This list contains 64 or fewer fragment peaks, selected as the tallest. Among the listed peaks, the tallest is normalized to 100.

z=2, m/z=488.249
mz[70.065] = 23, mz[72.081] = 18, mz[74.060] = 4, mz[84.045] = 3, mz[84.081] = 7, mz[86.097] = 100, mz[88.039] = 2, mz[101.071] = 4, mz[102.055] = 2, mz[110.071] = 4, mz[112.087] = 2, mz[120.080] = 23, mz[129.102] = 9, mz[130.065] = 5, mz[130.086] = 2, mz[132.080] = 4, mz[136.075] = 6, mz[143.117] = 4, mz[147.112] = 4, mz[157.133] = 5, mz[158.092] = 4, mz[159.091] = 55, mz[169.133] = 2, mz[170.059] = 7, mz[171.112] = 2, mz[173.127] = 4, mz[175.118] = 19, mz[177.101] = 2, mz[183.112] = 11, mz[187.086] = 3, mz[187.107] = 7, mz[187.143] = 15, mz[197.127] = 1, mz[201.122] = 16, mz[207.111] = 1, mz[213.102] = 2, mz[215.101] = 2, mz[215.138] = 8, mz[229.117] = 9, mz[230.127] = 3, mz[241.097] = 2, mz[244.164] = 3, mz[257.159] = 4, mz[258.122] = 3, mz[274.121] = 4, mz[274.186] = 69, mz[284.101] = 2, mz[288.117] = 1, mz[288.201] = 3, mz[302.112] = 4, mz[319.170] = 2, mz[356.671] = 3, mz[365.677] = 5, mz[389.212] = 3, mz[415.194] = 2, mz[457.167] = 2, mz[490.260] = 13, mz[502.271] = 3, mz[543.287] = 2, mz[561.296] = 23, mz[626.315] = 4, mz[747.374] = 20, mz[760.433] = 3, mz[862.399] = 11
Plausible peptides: {"LDWATDVR": 0.99}
Modifications: none; Calculated mass: 974.4821 Da; Intensity explained: 67%; Cleavages seen: 7 of 7; Protein: Pyridoxamine 5'-phosphate oxidase N-terminal domain-containing protein (PTTT1_LOCUS13246, A0A8J9SZL1); Taxon: Phaeodactylum tricornutum; Neutral mass: 974.483 Da
Annotated peaks:
* 72.081 = V immonium
* 74.060 = T immonium
* 86.097 = L/I immonium
* 88.039 = D immonium
* 112.087 = R-17 immonium
* 158.092 = y1-17
* 159.091 = W immonium
* 175.118 = y1
* 187.107 = int. DV-28
* 201.122 = a2
* 215.101 = int. DV
* 229.117 = b2
* 230.127 = int. WA-28
* 257.159 = y2-17
* 258.122 = int. WA
* 274.186 = y2
* 288.117 = int. ATD
* 302.112 = int. DW
* 365.677 = y6-17^2+
* 389.212 = y3
* 415.194 = b3
* 490.260 = y4
* 543.287 = y5-18
* 561.296 = y5
* 747.374 = y6
* 862.399 = y7

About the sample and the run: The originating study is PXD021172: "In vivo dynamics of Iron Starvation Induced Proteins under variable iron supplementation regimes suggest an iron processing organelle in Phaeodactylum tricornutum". This one is from Phaeodactylum tricornutum. The sample: material: cells. enzyme=trypsin. Acquired on Q Exactive Plus.